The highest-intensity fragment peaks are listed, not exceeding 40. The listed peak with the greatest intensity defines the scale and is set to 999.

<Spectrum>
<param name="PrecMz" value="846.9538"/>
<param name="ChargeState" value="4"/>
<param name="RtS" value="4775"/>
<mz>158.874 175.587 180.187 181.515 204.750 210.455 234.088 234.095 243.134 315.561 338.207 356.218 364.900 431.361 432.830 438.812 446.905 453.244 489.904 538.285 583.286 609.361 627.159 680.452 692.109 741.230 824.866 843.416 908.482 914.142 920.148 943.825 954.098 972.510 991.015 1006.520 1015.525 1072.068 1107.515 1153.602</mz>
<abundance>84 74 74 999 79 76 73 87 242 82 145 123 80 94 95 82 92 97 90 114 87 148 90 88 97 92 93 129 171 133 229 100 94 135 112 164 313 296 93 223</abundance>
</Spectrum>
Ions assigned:
- y19++, 1015.53
- y20++ +I, 1072.07
- y21++ +Y, 1153.60
- y26+++, 920.15
- y27+++ +A, 943.83
- b2 +EL, 243.13
- b3 +L, 356.22
- y19-H2O++, 1006.52
- b3-H2O, 338.21
- b6-H2O, 609.36
- internal PGLGQ, 453.24
Best candidate: ELLVTAPGLGQYISGAILFEETLYQSTASGKK [uncertain, 60%] or something unlisted [uncertain, 40%]

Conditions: The sample originates from Chlamydomonas reinhardtii. Deciliated cilia cross-linked in situ with 1 mM DSSO, acetone precipitated, reduced, alkylated, digested with trypsin/LysC, C18 desalted, fractionated by Superdex 30 size exclusion chromatography; Orbitrap Eclipse LC-MS with FAIMS at several compensation voltages. Sample conditions: strain: CC-4422 (dhc1b-3, mt+); genotype: dhc1b-3 temperature-sensitive dynein-2 heavy chain mutant; material: cilia; treatment: 34 °C for 10 hours, in situ DSSO cross-linking; medium: Tris-acetate-phosphate (TAP); extract: DSSO cross-linked peptides, size exclusion chromatography fraction; fraction: SEC B2. The proteins had been digested by trypsin. Run on Orbitrap Eclipse.